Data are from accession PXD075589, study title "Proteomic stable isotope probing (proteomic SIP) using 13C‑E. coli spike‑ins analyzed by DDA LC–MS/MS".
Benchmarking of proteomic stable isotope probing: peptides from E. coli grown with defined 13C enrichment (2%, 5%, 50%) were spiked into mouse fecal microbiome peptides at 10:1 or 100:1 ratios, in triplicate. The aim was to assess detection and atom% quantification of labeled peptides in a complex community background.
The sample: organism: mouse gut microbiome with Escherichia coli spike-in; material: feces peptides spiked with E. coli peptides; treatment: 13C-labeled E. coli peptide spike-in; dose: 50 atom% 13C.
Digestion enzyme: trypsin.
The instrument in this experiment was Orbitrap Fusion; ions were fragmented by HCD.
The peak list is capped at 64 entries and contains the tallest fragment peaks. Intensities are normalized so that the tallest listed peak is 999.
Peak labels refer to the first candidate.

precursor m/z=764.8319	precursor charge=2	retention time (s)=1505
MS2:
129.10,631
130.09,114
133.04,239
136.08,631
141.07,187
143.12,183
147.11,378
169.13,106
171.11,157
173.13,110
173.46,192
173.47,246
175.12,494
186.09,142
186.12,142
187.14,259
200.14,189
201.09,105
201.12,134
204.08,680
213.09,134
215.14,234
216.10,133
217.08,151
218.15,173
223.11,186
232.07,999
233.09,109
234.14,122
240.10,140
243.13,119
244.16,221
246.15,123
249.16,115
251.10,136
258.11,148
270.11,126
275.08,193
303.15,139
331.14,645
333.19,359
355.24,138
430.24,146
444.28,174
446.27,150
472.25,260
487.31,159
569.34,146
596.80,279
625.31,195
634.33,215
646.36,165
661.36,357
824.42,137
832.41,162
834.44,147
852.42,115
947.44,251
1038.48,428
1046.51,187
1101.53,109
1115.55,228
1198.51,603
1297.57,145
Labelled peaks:
133.04  a1
136.08  immonium Y
175.12  y1
204.08  a2
232.07  b2
303.15  a3
331.14  b3
333.19  y3
446.27  y4
852.42  y7
1038.48  y9
1198.51  y10
1297.57  y11
Putative peptide: C(cam)AVC(cam)GEENYIGTR
Match confidence: 99%
Formula: C61H97N19O23S2 | Monoisotopic mass: 1527.6446 Da | Matched intensity: 38% | Cleavages seen: 7 of 12 | Precursor neutral mass: 1527.649 Da | Order not fixed by the main ion series: C1-A2, G5-E6, E7-Y9, G11-T12